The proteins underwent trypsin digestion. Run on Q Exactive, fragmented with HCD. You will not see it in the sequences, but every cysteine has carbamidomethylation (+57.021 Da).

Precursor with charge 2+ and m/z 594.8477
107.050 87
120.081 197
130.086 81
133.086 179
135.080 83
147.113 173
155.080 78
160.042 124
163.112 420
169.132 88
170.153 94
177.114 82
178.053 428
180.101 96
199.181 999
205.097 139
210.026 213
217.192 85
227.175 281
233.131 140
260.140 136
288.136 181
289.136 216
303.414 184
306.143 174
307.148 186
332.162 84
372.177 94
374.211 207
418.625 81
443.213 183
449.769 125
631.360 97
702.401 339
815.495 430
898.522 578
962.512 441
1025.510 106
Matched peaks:
  199.181 a_2
  898.522 y_8-CH4SO
  962.512 y_8
  815.495 y_7
  702.401 y_6
  227.175 b_2
  374.211 b_3
  443.213 internal LAEE
  147.113 y_1
  631.360 y_5
  372.177 internal EEL
  332.162 internal M(+15.99)LA
  130.086 y_1-NH3
Call: LIM(+15.99)LAEELLK
Certainty: firm, 98%
Calculated mass: 1187.6835 Da; Backbone bonds with an ion: 5 of 9; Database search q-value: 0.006; Observed mass: 1187.681 Da; Residues whose order the peaks leave open: E6-L9